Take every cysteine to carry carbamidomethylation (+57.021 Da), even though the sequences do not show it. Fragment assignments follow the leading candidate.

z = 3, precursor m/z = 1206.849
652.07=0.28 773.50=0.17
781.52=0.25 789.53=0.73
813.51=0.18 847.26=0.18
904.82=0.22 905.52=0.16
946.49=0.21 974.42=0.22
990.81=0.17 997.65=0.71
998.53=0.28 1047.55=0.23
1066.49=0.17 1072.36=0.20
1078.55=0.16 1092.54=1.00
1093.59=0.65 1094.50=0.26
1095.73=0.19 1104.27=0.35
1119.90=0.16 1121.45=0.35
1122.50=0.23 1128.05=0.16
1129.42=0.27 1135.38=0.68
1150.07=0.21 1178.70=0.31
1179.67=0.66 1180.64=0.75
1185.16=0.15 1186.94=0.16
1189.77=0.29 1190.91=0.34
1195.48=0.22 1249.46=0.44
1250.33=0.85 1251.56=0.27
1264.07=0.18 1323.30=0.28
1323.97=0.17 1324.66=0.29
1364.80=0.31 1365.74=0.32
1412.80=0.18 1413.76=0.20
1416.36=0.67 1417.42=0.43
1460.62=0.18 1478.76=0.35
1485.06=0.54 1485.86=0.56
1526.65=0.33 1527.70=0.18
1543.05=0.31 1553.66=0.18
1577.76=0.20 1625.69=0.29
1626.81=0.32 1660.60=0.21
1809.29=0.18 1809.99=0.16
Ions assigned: y9 = 1092.54; y10 = 1179.67; y12 = 1364.80; y13 = 1478.76; y14 = 1577.76; y14++ = 789.53; y15++ = 847.26; y16++ = 904.82; y18++ = 997.65; y20++ = 1104.27; y24++ = 1323.30; y25++ = 1416.36; y26++ = 1485.06; b8 = 974.42; b9 = 1121.45; b10 = 1178.70; b13 = 1526.65; b14 = 1625.69; b14++ = 813.51; b20++ = 1128.05; b21++ = 1185.16; b23++ = 1264.07; y13-H2O = 1460.62; a8 = 946.49; b11 or y23++ = 1249.46; y9 iso1 = 1093.59; b9 iso1 = 1122.50; y12 iso1 = 1365.74; b13 iso1 = 1527.70; b14 iso1 = 1626.81
Possible sequences:
#1 SEGDFDHWFGAYNVGEDDVNNASPEEAEAYRK (confidence 0.99)
Elemental formula: C157H216N42O58
Calculated mass: 3617.5244 Da
Matched intensity: 53%
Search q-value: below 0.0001
Neutral mass: 3617.525 Da

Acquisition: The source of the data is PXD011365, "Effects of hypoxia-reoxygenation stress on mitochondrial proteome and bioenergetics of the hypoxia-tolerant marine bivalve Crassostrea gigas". The sample is from Magallana gigas. Sample details: material: gill mitochondria; extract: phosphoprotein-enriched mitochondrial proteins. The enzyme used for digestion was trypsin. Low-resolution MS/MS; allow 0.5 m/z on fragment masses.